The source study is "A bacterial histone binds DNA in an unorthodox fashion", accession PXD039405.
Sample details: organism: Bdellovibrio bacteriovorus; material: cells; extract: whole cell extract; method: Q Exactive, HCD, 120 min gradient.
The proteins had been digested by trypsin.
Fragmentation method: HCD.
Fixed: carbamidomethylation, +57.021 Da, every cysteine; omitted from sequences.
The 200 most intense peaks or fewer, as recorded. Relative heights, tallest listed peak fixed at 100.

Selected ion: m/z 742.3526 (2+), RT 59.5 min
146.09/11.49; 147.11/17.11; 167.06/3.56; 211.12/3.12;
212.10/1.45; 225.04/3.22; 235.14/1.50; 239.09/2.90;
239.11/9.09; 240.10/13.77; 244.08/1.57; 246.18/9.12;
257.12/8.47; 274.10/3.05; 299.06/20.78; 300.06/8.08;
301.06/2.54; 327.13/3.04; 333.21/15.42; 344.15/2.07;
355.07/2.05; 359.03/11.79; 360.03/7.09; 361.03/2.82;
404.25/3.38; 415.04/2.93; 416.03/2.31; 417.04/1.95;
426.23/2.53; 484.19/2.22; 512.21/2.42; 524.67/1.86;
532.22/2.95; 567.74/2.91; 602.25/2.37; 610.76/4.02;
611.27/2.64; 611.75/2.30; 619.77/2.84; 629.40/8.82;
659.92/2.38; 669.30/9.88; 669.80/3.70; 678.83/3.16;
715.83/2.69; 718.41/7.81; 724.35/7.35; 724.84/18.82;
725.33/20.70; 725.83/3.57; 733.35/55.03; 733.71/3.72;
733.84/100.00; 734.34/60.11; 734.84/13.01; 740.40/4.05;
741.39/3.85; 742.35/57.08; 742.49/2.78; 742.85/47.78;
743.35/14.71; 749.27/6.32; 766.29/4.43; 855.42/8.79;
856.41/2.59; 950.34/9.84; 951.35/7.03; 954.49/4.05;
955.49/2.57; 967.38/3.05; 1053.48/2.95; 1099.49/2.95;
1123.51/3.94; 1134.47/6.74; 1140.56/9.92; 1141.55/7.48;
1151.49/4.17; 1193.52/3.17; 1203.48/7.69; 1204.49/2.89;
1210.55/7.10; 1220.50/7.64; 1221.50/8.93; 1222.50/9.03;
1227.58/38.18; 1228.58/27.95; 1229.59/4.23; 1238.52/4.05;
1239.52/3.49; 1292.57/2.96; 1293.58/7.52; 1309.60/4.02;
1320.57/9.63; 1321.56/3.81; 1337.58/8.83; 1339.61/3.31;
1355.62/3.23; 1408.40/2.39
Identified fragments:
- p-17^2, 733.84
- p-17^2 13C, 734.34
- p^2, 742.35
- p-18^2, 733.35
- p^2 13C, 742.85
- y12, 1227.58
- y12 13C, 1228.58
- y1, 147.11
- y3, 333.21
- p^2 13C2, 743.35
- b2-17, 240.10
- p-17^2 13C2, 734.84
- y11, 1140.56
- b9-17, 950.34
- b13-17, 1320.57
- y2, 246.18
- b2-18, 239.11
- b12-17 13C, 1222.50
- b12-17, 1221.50
- b13, 1337.58
- y8, 855.42
- b2, 257.12
- y7, 718.41
- b12-18, 1220.50
- y12-17, 1210.55
- b9-17 13C, 951.35
- b11-17, 1134.47
- b7-17, 749.27
- b7, 766.29
- y12 13C2, 1229.59
- b11, 1151.49
- y9, 954.49
- b12, 1238.52
- a13, 1309.60
- y11-17, 1123.51
- b13-17 13C, 1321.56
- b12 13C, 1239.52
- y4, 404.25
- y13, 1355.62
- internal SGE, 274.10
- b9, 967.38
- b3-17, 327.13
- b6-18, 611.27
- y9 13C, 955.49
- b5-18, 512.21
- b3, 344.15
Leading candidate: QQSGEVDSNLASVK with a sodium ion in place of a proton (+21.982 Da); the site is not settled
Probability correct: 0.90
Protein match: Outer membrane protein beta-barrel domain-containing protein (B9G79_16855, A0A1Z3NCF5); Position in protein: 41-54; Precursor neutral mass: 1482.691 Da